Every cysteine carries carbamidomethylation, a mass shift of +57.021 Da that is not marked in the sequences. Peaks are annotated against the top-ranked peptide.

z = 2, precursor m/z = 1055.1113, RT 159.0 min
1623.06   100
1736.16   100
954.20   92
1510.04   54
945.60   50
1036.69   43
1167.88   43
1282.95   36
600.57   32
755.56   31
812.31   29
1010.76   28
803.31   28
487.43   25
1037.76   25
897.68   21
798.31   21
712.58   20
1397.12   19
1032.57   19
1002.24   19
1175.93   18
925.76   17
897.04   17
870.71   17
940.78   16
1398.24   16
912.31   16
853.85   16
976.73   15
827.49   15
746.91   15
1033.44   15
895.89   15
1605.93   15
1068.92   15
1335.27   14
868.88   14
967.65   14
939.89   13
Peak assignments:
y(6) 487.43
y(7) 600.57
b(7) 712.58
b(9) 940.78
b(10) 1068.92
b(11) 1167.88
b(12) 1282.95
b(14) 1510.04
b(14)^2 755.56
b(15) 1623.06
b(15)^2 812.31
b(16) 1736.16
b(16)^2 868.88
b(19)^2 954.20
b(20)^2 1010.76
b(18)^2 or y(10)-NH3 925.76
Ranking:
#1 IGVIESLLDKVDNLIIGGGLA - very strong, 99%
PTMs: none; Calculated mass: 2108.2093 Da; Precursor error: -0.6 ppm; Bonds covered: 10 of 20; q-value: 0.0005; From protein: Phosphoglycerate kinase (pgk, P40924); Residues: 202-222; Taxon: Bacillus subtilis; Neutral mass: 2108.208 Da; Peptide ends: one end was not made by the enzyme; Residues the ladder does not order: I1-L7, L8-D9, N13-L14

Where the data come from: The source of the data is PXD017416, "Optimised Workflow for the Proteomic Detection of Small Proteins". The material is from Bacillus subtilis subsp. subtilis str. 168. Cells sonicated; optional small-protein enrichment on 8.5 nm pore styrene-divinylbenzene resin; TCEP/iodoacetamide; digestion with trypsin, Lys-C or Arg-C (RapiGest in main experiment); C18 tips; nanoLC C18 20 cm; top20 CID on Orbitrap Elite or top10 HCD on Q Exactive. Sample conditions: strain: 168 trp+; material: cells; extract: trypsin digest; method: LTQ Orbitrap Elite, CID. Proteolysis was carried out with trypsin. Fragmentation by CID. MS2 resolution: low (0.5 m/z tolerance).